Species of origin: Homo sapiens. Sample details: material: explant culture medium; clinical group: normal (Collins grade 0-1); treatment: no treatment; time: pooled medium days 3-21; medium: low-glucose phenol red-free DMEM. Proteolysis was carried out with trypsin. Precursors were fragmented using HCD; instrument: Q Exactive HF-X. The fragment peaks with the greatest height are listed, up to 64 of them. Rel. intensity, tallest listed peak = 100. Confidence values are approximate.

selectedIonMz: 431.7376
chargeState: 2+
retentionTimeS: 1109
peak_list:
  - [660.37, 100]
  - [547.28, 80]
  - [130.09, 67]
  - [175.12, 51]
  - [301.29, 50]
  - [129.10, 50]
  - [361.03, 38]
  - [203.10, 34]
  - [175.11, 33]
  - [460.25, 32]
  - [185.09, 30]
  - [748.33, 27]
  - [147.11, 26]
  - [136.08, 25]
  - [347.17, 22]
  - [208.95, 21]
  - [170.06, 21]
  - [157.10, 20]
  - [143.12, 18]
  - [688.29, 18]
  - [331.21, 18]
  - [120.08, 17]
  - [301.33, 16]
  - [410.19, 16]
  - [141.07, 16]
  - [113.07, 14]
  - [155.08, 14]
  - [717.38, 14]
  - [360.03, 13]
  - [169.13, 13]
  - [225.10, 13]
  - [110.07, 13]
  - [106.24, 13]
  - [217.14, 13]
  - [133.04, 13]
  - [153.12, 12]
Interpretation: TTLSLGDR - 0.99
Mods: none | Formula: C35H63N11O14 | Calculated mass: 861.4556 Da | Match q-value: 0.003 | From protein: Collagen alpha-2(VI) chain (COL6A2, P12110) | Location: 986-993 | Specificity: one end was not made by the enzyme
Assigned peaks:
a2	175.11
y1	175.12
b2-H2O	185.09
b2	203.10
y3	347.17
y4	460.25
y5	547.28
y6	660.37